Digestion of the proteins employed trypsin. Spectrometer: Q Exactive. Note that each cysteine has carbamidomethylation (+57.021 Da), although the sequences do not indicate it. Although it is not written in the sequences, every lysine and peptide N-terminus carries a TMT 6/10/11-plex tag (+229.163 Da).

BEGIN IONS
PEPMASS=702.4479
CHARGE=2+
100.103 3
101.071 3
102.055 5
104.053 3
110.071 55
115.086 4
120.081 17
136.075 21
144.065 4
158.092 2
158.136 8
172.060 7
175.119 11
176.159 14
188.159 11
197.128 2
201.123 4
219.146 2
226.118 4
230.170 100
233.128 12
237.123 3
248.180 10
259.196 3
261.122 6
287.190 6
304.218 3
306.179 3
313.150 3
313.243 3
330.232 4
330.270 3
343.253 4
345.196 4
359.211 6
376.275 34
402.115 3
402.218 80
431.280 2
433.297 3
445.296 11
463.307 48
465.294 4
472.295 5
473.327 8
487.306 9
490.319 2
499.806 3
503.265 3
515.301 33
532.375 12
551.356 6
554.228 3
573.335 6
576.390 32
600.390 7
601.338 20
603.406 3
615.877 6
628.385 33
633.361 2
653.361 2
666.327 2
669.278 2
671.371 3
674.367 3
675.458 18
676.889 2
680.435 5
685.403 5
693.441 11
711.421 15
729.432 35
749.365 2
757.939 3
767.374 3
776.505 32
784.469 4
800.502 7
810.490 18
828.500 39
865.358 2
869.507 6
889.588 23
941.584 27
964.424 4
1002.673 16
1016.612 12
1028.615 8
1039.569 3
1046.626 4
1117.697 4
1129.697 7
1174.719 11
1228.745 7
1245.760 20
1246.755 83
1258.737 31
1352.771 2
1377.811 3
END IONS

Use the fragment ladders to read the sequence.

Precursor m/z 702.4479 at 2+ works out to 1402.881 Da neutral mass.

The y-ion series, read from the C-terminus, with a start of 19.018 (water plus a proton):
y1 376.275: +357.257 = K(+229.16)
y2 463.307: +87.032 = S
y3 576.390: +113.083 = L/I
y4 675.458: +99.068 = V
y5 776.505: +101.047 = T
y6 889.588: +113.083 = L/I
y7 1002.673: +113.085 = L/I
y8 1117.697: +115.024 = D
From the end of the y ladder to the whole peptide (MH+): 286.19 = G with the terminal +229.16

From a start of one proton (1.007), the b ions read from the N-terminal end:
b1 287.190: +286.183 = G with the terminal +229.16
b2 402.218: +115.028 = D
b3 515.301: +113.083 = L/I
b4 628.385: +113.084 = L/I
b5 729.432: +101.047 = T
b6 828.500: +99.068 = V
b7 941.584: +113.084 = L/I
b8 1028.615: +87.031 = S
End of the b ladder to MH+ - H2O: 357.26 = K(+229.16)

The sequence assigned to this spectrum is GDILTVISK, and its computed mass is 1402.880 Da. The masses do not tell L from I, so that choice is not read from the ladders.

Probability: 0.99
Fragment ions:
- y_1, 376.275
- y_2, 463.307
- y_3, 576.390
- y_4, 675.458
- y_5, 776.505
- y_6, 889.588
- y_6++, 445.296
- y_7, 1002.673
- y_8, 1117.697
- b_1, 287.190
- b_2, 402.218
- b_3, 515.301
- b_4, 628.385
- b_5, 729.432
- b_6, 828.500
- b_7, 941.584
- b_8, 1028.615
- b_5-H2O, 711.421
- b_6-H2O, 810.490
- a_1, 259.196
- a_3, 487.306
- a_4, 600.390
- a_6, 800.502
- prec-H2O++, 693.441
- int(TV), 201.123
- whole tag, 230.170